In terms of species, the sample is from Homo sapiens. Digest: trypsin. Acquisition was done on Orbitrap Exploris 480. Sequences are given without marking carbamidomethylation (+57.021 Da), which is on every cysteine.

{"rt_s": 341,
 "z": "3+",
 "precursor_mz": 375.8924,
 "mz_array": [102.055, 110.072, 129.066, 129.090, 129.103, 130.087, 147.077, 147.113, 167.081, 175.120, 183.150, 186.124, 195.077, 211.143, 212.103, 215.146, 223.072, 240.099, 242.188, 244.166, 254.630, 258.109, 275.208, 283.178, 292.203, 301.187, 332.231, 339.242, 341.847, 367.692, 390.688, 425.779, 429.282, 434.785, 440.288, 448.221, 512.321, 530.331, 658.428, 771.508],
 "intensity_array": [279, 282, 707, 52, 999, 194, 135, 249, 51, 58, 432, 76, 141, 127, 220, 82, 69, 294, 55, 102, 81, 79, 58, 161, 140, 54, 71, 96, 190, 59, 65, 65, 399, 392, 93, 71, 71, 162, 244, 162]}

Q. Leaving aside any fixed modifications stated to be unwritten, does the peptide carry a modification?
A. No, there is none to report.

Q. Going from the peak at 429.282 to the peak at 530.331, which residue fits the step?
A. A gap of 101.049 fits threonine (T), residue mass 101.048.

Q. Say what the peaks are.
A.
* 102.055 = a1
* 129.103 = y1-18
* 130.087 = y1-17
* 147.113 = y1
* 215.146 = y4^2+
* 240.099 = b2-18
* 258.109 = b2
* 275.208 = y2
* 283.178 = internal-PGK
* 332.231 = y3
* 339.242 = internal-PLK
* 425.779 = y8-18^2+
* 429.282 = y4
* 434.785 = y8^2+
* 440.288 = internal-PLKT
* 512.321 = y5-18
* 530.331 = y5
* 658.428 = y6
* 771.508 = y7

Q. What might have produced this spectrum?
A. EQPLKTPGKK
Confidence in the match: 99%

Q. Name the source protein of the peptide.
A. Parathyroid hormone-related protein (PTHLH, P12272), residues 116 to 125.